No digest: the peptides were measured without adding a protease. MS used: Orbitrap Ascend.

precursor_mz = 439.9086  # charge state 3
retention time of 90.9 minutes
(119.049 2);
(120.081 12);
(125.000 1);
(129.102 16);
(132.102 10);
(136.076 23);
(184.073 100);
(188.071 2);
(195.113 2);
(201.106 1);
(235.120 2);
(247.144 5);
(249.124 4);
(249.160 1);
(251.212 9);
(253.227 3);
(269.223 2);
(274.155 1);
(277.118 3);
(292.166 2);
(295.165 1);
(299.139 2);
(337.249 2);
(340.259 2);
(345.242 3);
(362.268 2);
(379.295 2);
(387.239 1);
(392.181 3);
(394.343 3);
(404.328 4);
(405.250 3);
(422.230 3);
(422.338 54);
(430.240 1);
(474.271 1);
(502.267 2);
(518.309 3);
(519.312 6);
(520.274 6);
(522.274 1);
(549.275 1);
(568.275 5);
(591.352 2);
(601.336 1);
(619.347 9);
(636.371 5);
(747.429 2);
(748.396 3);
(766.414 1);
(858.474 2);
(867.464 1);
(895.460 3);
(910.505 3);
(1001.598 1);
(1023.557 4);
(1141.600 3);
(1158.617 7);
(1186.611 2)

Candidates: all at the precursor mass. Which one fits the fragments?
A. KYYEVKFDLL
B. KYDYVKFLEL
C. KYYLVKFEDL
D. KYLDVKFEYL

It is D, KYLDVKFEYL. Matched ions (b and y): 3 for A, 3 for B, 3 for C and 9 for D.

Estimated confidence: confident, 99%
Marked peaks: Imm-F at 120.08; y1 at 132.10; Imm-Y at 136.08; b2-H2O at 274.16; b2 at 292.17; y2 at 295.17; b3-H2O at 387.24; internal-YLD at 392.18; b3 at 405.25; b4-H2O at 502.27; b4 at 520.27; internal-KFEY at 568.28; a5 at 591.35; b5-H2O at 601.34; b5 at 619.35; b6 at 747.43; y7-H2O at 895.46; b8 at 1023.56; a9 at 1158.62; b9 at 1186.61